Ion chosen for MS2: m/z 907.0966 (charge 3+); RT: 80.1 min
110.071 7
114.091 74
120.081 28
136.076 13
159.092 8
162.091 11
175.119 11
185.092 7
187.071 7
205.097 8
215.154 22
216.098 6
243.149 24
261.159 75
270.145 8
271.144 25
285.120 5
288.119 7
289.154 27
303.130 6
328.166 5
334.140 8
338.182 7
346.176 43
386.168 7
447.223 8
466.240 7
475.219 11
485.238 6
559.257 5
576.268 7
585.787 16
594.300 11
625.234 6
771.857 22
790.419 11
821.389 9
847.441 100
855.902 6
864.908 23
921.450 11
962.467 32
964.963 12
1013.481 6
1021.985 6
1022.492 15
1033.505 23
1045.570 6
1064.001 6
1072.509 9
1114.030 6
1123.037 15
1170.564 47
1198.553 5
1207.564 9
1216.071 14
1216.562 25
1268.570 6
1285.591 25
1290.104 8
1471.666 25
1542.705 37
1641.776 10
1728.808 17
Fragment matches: 110.071: imm. H, 114.091: a1, 120.081: imm. F, 136.076: imm. Y, 159.092: imm. W, 175.119: y1, 187.071: GE internal, 205.097: FG internal, 216.098: TN internal, 261.159: a2, 271.144: b2-18, 285.120: TNS-18 internal, 288.119: GET internal, 289.154: b2, 303.130: TNS internal, 328.166: b3-18, 334.140: FGE internal, 338.182: y2, 346.176: b3, 447.223: a4, 466.240: y3, 475.219: b4, 576.268: b5, 585.787: y10^2, 594.300: y4, 771.857: y13^2, 790.419: y6, 821.389: y14^2, 847.441: y7, 855.902: y15-18^2, 864.908: y15^2, 921.450: y16^2, 962.467: y8, 964.963: y17^2, 1013.481: y18-17^2, 1021.985: y18^2, 1033.505: y9, 1064.001: y19-17^2, 1072.509: y19^2, 1114.030: y20-18^2, 1123.037: y20^2, 1170.564: y10, 1216.071: y22^2, 1268.570: y11-17, 1285.591: y11, 1471.666: y12, 1542.705: y13, 1641.776: y14, 1728.808: y15
Proposed peptide: (+42.01)-VFGETTNSLSVAWDHADGPVQQYR (prob. 0.99)
Modifications: acetylation on the N-terminus | Chemical formula: C120H175N33O40 | Monoisotopic mass: 2718.2674 Da | Share of listed intensity explained: 85% | Bond coverage: 21 of 23 | Species: Homo sapiens | Measured neutral mass: 2718.268 Da

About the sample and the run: The sample was obtained from Homo sapiens. Sample conditions: clinical group: histologically normal; time: adult; material: testis; extract: SDS-PAGE gel protein fractionation; method: gel fractionation, LTQ Orbitrap Elite; fraction: 05. Protease used: trypsin. Fragmentation = HCD.